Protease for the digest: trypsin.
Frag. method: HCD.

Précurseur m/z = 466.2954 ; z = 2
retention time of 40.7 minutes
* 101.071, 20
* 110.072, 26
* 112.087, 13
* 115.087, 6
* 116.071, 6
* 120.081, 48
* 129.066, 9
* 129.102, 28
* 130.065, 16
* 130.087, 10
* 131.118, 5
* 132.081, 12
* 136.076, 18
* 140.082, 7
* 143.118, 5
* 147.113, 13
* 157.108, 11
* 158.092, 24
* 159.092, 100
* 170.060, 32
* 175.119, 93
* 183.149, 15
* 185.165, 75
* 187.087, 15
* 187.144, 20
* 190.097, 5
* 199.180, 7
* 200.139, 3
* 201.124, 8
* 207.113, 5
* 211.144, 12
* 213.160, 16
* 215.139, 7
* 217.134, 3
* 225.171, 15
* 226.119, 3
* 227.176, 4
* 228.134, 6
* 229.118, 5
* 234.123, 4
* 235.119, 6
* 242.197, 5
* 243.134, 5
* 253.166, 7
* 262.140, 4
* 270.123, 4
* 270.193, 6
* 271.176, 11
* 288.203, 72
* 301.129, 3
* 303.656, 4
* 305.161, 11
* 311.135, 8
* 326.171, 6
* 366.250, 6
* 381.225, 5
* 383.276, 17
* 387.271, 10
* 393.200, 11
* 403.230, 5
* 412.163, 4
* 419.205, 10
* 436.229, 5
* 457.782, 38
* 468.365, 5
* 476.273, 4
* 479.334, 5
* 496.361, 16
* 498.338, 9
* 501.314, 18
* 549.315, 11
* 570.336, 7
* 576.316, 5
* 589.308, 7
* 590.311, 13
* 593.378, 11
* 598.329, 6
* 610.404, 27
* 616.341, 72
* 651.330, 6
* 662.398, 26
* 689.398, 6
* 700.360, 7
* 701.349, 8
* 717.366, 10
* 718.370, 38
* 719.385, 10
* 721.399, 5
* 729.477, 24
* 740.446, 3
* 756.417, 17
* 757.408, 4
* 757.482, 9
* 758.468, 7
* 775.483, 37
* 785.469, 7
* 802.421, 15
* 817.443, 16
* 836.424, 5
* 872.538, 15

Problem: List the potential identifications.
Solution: RLILNFR
Confidence: confident, 99%

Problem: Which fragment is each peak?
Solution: {"112.087": "R-NH3 immonium", "120.081": "F immonium", "157.108": "y1-H2O", "158.092": "y1-NH3", "175.119": "y1", "242.197": "a2", "253.166": "b2-NH3", "270.193": "b2", "305.161": "y2-NH3", "366.250": "b3-NH3", "383.276": "b3", "419.205": "y3-NH3", "436.229": "y3", "457.782": "p-NH3 2+", "468.365": "a4", "479.334": "b4-NH3", "496.361": "b4", "549.315": "y4", "593.378": "b5-NH3", "610.404": "b5", "662.398": "y5", "740.446": "b6-NH3", "775.483": "y6"}

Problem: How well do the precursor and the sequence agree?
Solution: We calculate m/z 466.2954, so the error is -0.1 ppm.

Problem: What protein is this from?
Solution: Pre-mRNA-splicing factor CWC22 homolog (cwc22, Q08C72, Danio rerio), residues 330 to 336; the same sequence is also encoded elsewhere (other genes: 1).

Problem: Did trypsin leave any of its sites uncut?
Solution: 1, C-terminal to R1.

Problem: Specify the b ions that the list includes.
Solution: b2, b3, b4 and b5.